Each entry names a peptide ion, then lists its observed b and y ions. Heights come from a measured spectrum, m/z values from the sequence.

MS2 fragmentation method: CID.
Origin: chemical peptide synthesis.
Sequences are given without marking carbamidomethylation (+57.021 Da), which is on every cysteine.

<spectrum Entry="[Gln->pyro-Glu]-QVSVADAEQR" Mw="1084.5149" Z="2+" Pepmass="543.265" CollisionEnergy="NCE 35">
<mzs>175.119 298.140 303.178 394.698 397.208 432.220 438.215 468.245 487.749 503.257 583.272 618.284 654.309 689.321 783.352 788.390 911.411</mzs>
<intensities>0.06 0.04 0.16 0.06 0.48 0.25 0.26 0.53 0.02 0.34 0.21 0.60 0.17 1.00 0.14 0.04 0.05</intensities>
<assignment>"y1" "b3" "y2" "y7^2" "b4" "y3" "y8^2" "b5" "y9^2" "y4" "b6" "y5" "b7" "y6" "b8" "y7" "b9"</assignment>
</spectrum>

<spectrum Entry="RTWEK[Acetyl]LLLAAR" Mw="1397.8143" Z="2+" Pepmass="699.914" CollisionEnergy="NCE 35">
<mzs>246.156 258.156 272.184 317.193 372.195 413.779 428.737 430.277 444.235 478.300 485.279 541.821 543.361 571.340 573.278 577.340 612.859 621.864 656.445 743.383 826.551 856.468 955.594 969.552 1082.636 1141.673 1153.673 1224.710 1242.720</mzs>
<intensities>0.06 0.02 0.01 0.14 0.07 0.02 0.11 0.11 0.08 0.01 0.17 0.16 0.13 0.06 0.65 0.11 0.06 0.07 0.23 0.23 1.00 0.34 0.18 0.58 0.52 0.33 0.34 0.86 0.56</intensities>
<assignment>"y2" "b2" "y5^2" "y3" "b5^2" "y7^2" "b6^2" "y4" "b3" "y8^2" "b7^2" "b8^2" "y5" "y9^2" "b4" "b9^2" "b10^2" "y10^2" "y6" "b5" "y7" "b6" "y8" "b7" "b8" "y9" "b9" "b10" "y10"</assignment>
</spectrum>

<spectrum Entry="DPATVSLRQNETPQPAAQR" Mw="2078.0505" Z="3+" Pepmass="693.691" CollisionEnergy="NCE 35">
<mzs>213.087 271.656 284.124 303.178 374.215 384.212 385.172 434.735 445.252 484.240 542.305 556.278 571.272 606.304 620.307 656.828 670.363 684.356 705.355 754.900 767.416 769.384 798.416 840.457 847.950 853.429 868.464 888.947 898.474 933.993 952.977 968.516 997.506 1082.559 1211.601 1312.649</mzs>
<intensities>0.02 0.03 0.05 0.04 0.03 0.58 0.15 0.17 0.02 0.06 0.66 0.02 0.06 0.33 0.03 0.66 0.07 0.07 0.01 0.15 1.00 0.33 0.49 0.11 0.41 0.03 0.16 0.10 0.26 0.08 0.03 0.05 0.03 0.02 0.08 0.23</intensities>
<assignment>"b2" "y5^2" "b3" "y2" "y3" "y7^2" "b4" "y8^2" "y4" "b5" "y5" "y10^2" "b6" "b11^2" "y11^2" "b12^2" "y6" "b7" "b13^2" "y13^2" "y7" "b14^2" "y14^2" "b8" "y15^2" "b16^2" "y8" "b17^2" "y16^2" "y17^2" "b18^2" "b9" "y9" "b10" "b11" "b12"</assignment>
</spectrum>

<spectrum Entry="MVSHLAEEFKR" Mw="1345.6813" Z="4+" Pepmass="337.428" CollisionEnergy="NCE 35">
<mzs>225.645 231.116 298.168 320.168 343.854 372.865 384.689 390.206 405.888 446.748 449.210 515.277 558.793</mzs>
<intensities>0.10 0.02 0.03 0.02 0.05 0.46 0.02 0.04 1.00 0.05 0.02 0.02 0.02</intensities>
<assignment>"y3^2" "b2" "y7^3" "b6^2" "y8^3" "y9^3" "b7^2" "y6^2" "y10^3" "y7^2" "b8^2" "y8^2" "y9^2"</assignment>
</spectrum>

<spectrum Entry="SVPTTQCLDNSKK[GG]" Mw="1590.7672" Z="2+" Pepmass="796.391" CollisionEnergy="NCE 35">
<mzs>476.283 590.326 604.290 703.341 705.353 774.345 818.437 978.467 1106.526 1207.574 1405.674</mzs>
<intensities>0.02 0.03 0.01 1.00 0.03 0.03 0.02 0.03 0.02 0.02 0.02</intensities>
<assignment>"y3" "y4" "y9^2" "y11^2" "y5" "b7" "y6" "y7" "y8" "y9" "y11"</assignment>
</spectrum>

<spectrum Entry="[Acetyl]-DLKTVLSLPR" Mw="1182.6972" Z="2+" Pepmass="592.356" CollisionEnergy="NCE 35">
<mzs>272.172 385.256 399.224 456.774 457.295 472.288 500.271 505.300 513.837 585.372 684.440 712.424 785.488 799.456 912.540 913.583</mzs>
<intensities>0.07 0.07 0.03 0.01 0.14 0.23 0.05 0.21 1.00 0.21 0.29 0.03 0.68 0.01 0.02 0.03</intensities>
<assignment>"y2" "y3" "b3" "b8^2" "y8^2" "y4" "b4" "b9^2" "y9^2" "y5" "y6" "b6" "y7" "b7" "b8" "y8"</assignment>
</spectrum>

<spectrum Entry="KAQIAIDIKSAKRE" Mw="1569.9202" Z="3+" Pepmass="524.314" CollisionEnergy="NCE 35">
<mzs>164.603 200.139 295.666 304.162 313.205 359.714 416.256 427.261 432.257 441.282 473.769 491.308 503.294 512.319 530.311 534.824 565.830 590.326 622.372 625.403 634.390 686.401 712.441 718.421 721.920 740.430 831.505 853.514 946.532 981.609</mzs>
<intensities>0.03 0.02 0.07 0.02 0.02 0.11 1.00 0.02 0.04 0.04 0.05 0.02 0.13 0.04 0.02 0.01 0.12 0.62 0.14 0.04 0.03 0.13 0.14 0.08 0.39 0.53 0.04 0.10 0.02 0.02</intensities>
<assignment>"b3^2" "b2" "y5^2" "y2" "b6^2" "y6^2" "y7^2" "b8^2" "y3" "b4" "y8^2" "b9^2" "y4" "b5" "y9^2" "b10^2" "y10^2" "y5" "y11^2" "b6" "b12^2" "y12^2" "b13^2" "y6" "y13^2" "b7" "y7" "b8" "y8" "b9"</assignment>
</spectrum>

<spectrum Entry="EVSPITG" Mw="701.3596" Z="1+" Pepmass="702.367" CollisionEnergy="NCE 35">
<mzs>290.171 316.150 387.224 413.203 474.256 526.287 627.335</mzs>
<intensities>0.01 0.02 1.00 0.02 0.48 0.35 0.58</intensities>
<assignment>"y3" "b3" "y4" "b4" "y5" "b5" "b6"</assignment>
</spectrum>